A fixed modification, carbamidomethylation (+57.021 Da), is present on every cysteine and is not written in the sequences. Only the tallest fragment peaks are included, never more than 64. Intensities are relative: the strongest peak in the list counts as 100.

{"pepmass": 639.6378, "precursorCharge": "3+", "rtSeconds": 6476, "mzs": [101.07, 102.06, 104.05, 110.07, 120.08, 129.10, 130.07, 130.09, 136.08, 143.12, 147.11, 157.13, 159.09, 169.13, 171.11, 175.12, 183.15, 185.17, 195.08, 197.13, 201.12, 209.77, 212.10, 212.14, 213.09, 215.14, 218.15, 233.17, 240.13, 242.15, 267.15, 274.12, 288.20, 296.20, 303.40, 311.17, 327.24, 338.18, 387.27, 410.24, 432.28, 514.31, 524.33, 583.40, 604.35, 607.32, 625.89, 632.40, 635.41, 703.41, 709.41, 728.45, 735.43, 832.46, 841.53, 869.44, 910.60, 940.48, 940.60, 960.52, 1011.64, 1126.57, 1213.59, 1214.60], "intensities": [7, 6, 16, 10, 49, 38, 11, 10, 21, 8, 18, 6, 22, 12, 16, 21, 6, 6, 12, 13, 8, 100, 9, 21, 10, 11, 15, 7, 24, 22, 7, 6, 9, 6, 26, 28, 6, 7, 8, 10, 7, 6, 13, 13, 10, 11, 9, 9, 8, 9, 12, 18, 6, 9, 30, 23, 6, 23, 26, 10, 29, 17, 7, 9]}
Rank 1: NPDTGAFSWACNAHVLR with an M+1 precursor
Reliability: 0.85
Not ruled out: none of these (0.15)
Elemental formula: C83H122N26O25S
Theoretical neutral mass: 1914.8795 Da
Intensity explained: 25%
Bond coverage: 10 of 16
Precursor neutral mass: 1915.892 Da (M+1 peak)
Stretches of unproven order: N1-P2, D3-F7, N12-A13
Interpreted peaks: [(175.12, "y1"), (288.20, "y2"), (387.27, "y3"), (524.33, "y4"), (709.41, "y6"), (869.44, "y7"), (940.48, "y8"), (1126.57, "y9"), (1213.59, "y10"), (212.10, "b2"), (195.08, "b2-NH3"), (110.07, "Imm-H"), (120.08, "Imm-F"), (159.09, "Imm-W"), (1214.60, "y10 isotope")]

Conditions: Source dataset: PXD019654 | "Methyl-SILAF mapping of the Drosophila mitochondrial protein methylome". The biological source of the sample is Drosophila melanogaster. The study maps mitochondrial protein methylation in Drosophila larvae using stable isotope labelling of amino acids in flies (methyl-SILAF) on holidic food. These runs appear to test whether folate species contribute methyl groups to proteins: larvae were fed heavy-labelled serine and total lysates were compared with a background run. The proteins were cleaved with trypsin. Ion dissociation was performed by HCD.